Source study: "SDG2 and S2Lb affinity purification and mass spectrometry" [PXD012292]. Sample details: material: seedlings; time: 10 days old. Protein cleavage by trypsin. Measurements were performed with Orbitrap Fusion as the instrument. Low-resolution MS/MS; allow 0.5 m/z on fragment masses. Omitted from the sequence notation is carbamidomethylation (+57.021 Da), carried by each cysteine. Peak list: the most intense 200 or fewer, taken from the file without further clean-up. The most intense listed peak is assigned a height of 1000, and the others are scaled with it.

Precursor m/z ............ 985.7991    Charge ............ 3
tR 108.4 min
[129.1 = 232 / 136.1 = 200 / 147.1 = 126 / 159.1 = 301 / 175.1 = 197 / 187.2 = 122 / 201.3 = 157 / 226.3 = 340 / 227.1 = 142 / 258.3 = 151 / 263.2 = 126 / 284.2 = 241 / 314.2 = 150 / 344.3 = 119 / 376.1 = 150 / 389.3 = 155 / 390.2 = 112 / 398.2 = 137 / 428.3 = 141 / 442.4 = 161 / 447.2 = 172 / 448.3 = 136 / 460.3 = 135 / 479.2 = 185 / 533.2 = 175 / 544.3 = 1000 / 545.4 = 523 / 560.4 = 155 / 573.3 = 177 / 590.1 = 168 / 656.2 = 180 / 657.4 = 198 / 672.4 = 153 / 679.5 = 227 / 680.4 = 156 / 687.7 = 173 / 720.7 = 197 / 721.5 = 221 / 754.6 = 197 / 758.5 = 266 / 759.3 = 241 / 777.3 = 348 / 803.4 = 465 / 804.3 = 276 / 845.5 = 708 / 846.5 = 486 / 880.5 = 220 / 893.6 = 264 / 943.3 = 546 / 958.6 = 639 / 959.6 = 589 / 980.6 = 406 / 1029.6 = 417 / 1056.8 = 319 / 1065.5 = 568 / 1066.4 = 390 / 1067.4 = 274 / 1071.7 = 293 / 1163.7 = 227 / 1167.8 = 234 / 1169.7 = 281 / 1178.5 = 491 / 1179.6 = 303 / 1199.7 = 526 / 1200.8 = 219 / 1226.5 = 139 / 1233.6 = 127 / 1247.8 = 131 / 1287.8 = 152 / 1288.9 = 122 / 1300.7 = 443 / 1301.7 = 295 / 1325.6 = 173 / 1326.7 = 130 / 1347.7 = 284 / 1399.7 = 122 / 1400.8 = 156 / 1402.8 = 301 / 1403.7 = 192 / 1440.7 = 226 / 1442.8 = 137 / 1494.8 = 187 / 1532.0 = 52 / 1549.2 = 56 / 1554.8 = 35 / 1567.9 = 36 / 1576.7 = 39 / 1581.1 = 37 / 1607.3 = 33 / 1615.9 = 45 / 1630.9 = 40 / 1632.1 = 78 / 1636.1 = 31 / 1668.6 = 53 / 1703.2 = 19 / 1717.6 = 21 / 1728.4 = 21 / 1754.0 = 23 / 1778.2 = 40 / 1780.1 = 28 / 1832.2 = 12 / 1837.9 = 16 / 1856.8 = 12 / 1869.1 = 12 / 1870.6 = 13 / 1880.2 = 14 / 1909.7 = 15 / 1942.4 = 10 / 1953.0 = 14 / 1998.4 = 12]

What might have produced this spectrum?
KTCDGMDAWIFDIDDTLLSTIPYHK - firm, 99%

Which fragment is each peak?
544.3 y4 | 845.5 y7 | 958.6 y8 | 1065.5 b9 | 943.3 b16++ or y24+++ | 1178.5 b10 | 846.5 y7 M+1 | 1066.4 b9 M+1 | 777.3 b13++ | 1179.6 b10 M+1 | 159.1 imm. W | 1402.8 y12 | 1071.7 y9 | 758.5 y6 | 284.2 y2 | 129.1 y1-H2O | 1440.7 b12 | 880.5 y15-H2O++ | 136.1 imm. Y | 657.4 y5 | 720.7 b12++ | 1403.7 y12 M+1 | 533.2 b9++ | 1325.6 b11 | 447.2 y3 | 590.1 b10++ | 1287.8 y11 | 1226.5 y21++ | 1326.7 b11 M+1 | 147.1 y1 | 1288.9 y11 M+1 | 1668.6 b14 | 1630.9 y14